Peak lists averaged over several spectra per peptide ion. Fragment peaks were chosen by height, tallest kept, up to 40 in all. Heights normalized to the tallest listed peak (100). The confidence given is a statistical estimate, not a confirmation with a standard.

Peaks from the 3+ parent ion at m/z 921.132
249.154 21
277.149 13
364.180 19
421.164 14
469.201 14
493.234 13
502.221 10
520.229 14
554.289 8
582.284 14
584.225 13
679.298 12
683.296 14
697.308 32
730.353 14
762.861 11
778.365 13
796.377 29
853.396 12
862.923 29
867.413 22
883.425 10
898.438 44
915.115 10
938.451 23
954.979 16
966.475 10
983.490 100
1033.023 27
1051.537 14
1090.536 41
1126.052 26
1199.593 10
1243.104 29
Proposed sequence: IYSFADVGLASIC(cam)EALLAHC(cam)VAQPR
Conf.: 99%
Next best: none
Chemical formula: C122H193N33O36S2
Theoretical neutral mass: 2760.3727 Da
Matched intensity: 93%
Cleavages seen: 15 of 24
Order not fixed by the main ion series: S11-I12, C13-L16, C20-R25
Annotated peaks:
983.490 → y18^2+
898.438 → y16^2+
1090.536 → y20^2+
697.308 → b6
796.377 → b7
862.923 → y15^2+
1243.104 → y23^2+
1033.023 → y19^2+
1126.052 → y21^2+
938.451 → y8
867.413 → y7
249.154 → a2
364.180 → b3
954.979 → y17^2+
582.284 → b5
730.353 → y6
469.201 → internal YSFA
1051.537 → y9
421.164 → internal SFAD
778.365 → b7-H2O
493.234 → b4-H2O
277.149 → b2
853.396 → b8
679.298 → b6-H2O
762.861 → y13^2+
883.425 → y24^3+
966.475 → b9
1199.593 → y22^2+
915.115 → prec-H2O^3+
554.289 → a5

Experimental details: The sample was taken from Zea mays. Peptide fragmentation: CID.